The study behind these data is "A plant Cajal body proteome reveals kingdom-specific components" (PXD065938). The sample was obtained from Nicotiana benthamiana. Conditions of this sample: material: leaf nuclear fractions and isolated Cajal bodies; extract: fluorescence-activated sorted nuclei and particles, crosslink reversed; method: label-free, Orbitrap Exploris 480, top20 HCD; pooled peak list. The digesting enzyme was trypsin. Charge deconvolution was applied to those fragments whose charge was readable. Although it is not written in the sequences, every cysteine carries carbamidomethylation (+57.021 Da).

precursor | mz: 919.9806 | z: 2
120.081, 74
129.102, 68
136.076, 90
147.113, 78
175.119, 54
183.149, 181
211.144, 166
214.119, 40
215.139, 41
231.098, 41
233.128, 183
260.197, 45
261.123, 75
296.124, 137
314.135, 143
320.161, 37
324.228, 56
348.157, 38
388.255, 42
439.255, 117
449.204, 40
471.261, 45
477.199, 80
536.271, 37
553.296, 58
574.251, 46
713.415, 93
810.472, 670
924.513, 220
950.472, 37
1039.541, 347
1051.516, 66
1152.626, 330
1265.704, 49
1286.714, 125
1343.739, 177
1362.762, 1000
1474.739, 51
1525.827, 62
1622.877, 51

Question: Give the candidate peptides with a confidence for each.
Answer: [Acetyl]-SSPYPIIDNPPIDQLK (0.99)

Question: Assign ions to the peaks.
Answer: 129.102 [y1-H2O], 136.076 [immonium Y], 147.113 [y1], 183.149 [internal PI-CO], 211.144 [internal PI], 233.128 [internal PY-CO], 260.197 [y2], 261.123 [internal PY], 296.124 [b3-H2O], 314.135 [b3], 324.228 [internal PII], 348.157 [internal SPY], 388.255 [y3], 439.255 [internal PIID], 449.204 [a4], 471.261 [internal PYPI], 477.199 [b4], 553.296 [internal PIIDN], 574.251 [b5], 713.415 [y6], 810.472 [y7], 924.513 [y8], 1039.541 [y9], 1152.626 [y10], 1265.704 [y11], 1362.762 [y12], 1525.827 [y13], 1622.877 [y14]